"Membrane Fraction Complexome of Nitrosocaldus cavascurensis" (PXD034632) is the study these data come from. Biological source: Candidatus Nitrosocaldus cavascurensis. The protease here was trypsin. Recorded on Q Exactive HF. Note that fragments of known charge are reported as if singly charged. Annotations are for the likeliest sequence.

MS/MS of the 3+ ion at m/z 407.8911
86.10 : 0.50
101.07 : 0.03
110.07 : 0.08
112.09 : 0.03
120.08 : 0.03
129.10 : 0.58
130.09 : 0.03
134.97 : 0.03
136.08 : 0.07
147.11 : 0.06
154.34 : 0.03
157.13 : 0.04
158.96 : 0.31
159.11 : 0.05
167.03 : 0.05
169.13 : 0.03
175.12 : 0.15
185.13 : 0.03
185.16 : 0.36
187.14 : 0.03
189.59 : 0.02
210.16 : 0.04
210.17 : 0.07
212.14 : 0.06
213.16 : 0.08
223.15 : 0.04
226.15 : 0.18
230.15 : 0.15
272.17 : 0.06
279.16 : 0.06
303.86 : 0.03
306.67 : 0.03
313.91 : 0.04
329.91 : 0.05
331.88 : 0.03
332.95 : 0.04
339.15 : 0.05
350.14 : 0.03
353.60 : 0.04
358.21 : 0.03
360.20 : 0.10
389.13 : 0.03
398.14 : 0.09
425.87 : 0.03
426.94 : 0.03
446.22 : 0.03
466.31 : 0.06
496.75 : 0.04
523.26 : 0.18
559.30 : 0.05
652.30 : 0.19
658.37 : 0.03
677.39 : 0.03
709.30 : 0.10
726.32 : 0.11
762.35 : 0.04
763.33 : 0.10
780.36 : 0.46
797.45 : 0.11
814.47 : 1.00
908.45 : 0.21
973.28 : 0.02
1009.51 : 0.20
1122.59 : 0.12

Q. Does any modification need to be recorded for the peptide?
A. None.

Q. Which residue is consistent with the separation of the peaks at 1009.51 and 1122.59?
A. The gap is 113.08, which matches leucine or isoleucine (L/I), residue mass 113.08.

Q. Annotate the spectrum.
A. {"175.12": "y1 +R", "360.20": "y3 +AN", "523.26": "y4 +Y", "652.30": "y5 +E", "780.36": "y6 +Q", "908.45": "y7 +K", "1009.51": "y8 +T", "1122.59": "y9 +I", "213.16": "b2 +VI", "762.35": "y6-H2O", "763.33": "y6-NH3", "446.22": "y7-NH3^2+", "496.75": "y8-NH3^2+", "185.16": "a2", "212.14": "int(TK-H2O)", "230.15": "int(TK)", "358.21": "int(TKQ)", "86.10": "L/I immonium", "101.07": "Q immonium", "112.09": "R-NH3 immonium", "136.08": "Y immonium"}

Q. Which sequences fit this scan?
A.
  VITKQEYANR	0.99

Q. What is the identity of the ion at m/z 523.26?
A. That peak, m/z 523.26, is y4: the last 4 residues (YANR), charge 1+.

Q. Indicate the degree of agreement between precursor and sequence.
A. +0.1 ppm, based on a calculated m/z of 407.8911.

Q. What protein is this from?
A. Ammonia monooxygenase subunit B (amoB, A0A2I7UGI0), residues 54 to 63.

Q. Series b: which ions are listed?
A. b2.